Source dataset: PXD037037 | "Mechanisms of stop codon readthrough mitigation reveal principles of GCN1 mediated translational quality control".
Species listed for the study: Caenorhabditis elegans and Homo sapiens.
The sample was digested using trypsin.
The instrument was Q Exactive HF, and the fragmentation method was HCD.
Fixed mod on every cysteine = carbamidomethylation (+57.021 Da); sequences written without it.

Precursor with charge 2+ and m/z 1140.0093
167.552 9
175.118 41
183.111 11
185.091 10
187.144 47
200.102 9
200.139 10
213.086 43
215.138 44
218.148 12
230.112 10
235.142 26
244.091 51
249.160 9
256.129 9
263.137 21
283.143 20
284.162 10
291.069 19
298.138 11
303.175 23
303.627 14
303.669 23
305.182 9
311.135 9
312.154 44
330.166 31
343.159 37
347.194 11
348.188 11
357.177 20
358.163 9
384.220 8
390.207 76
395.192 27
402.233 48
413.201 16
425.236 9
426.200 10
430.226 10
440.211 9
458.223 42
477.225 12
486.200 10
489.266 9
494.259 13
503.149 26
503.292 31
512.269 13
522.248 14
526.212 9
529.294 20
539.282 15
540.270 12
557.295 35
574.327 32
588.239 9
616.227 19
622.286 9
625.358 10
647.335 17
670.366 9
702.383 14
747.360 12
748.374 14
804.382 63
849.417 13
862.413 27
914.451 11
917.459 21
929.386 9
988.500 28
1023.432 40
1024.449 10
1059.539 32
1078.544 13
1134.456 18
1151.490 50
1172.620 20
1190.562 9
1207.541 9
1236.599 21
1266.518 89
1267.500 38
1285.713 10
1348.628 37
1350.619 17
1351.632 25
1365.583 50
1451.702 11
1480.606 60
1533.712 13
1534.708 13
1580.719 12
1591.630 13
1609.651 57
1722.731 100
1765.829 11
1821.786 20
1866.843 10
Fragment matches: y1 (175.118) | y2 (303.175) | y3 (390.207) | y4 (503.292) | y5 (574.327) | y6 (702.383) | y7 (862.413) | y9 (1151.490) | y10 (1266.518) | y11 (1365.583) | y12 (1480.606) | y13 (1609.651) | y14 (1722.731) | y15 (1821.786) | b2 (215.138) | b3 (330.166) | b4 (458.223) | b5 (557.295) | b6 (670.366) | b8 (914.451) | y9-NH3 (1134.456) | y13-H2O (1591.630) | b3-H2O (312.154) | b4-H2O (440.211) | b5-H2O (539.282) | b5-NH3 (540.270) | a2 (187.144) | a4 (430.226) | a5 (529.294) | internal QA (200.102) | internal DQ (244.091) | internal DQV (343.159) | internal LDQ (357.177)
Sequence: TLDQVLEDVDQ[Deamidated]CCQALSQR (50%); else TLDQVLEDVDQCCQ[Deamidated]ALSQR (50%)
Source protein: Metaxin-2 (MTX2, O75431) | Position in protein: 178-196 | Measured neutral mass: 2278.004 Da